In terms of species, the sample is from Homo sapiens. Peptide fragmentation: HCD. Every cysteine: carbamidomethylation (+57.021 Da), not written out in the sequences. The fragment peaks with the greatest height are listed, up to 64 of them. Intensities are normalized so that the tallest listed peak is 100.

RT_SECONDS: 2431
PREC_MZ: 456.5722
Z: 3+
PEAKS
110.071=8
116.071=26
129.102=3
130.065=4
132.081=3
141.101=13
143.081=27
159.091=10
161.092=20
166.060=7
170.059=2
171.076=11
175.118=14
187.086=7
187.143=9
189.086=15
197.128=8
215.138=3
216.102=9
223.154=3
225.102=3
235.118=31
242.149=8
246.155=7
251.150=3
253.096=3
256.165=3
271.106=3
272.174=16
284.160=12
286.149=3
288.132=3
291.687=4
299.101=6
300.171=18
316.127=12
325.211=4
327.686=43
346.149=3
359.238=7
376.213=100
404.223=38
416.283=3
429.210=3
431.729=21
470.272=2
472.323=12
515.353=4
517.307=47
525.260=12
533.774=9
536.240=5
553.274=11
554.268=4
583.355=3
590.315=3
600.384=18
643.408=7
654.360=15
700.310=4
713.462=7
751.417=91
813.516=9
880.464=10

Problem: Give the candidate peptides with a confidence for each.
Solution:
1. STLWEPHITQR (confidence 99%)

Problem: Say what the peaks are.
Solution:
110.071 → H immonium
159.091 → W immonium
161.092 → a_2
171.076 → b_2-H2O
175.118 → y_1
187.143 → int TL-CO
189.086 → b_2
197.128 → int TL-H2O
215.138 → int TL
223.154 → int HI-CO
235.118 → int PH
251.150 → int HI
272.174 → int LW-CO
284.160 → b_3-H2O
286.149 → y_2-NH3
288.132 → int WE-CO
300.171 → int LW
316.127 → int WE
327.686 → y_5++
376.213 → y_6++
404.223 → y_3
429.210 → int LWE
431.729 → y_7-H2O++
517.307 → y_4
525.260 → y_8-NH3++
533.774 → y_8++
590.315 → y_9++
654.360 → y_5
751.417 → y_6
880.464 → y_7

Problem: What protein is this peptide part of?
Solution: Bifunctional coenzyme A synthase (COASY, Q13057), residues 533 to 543.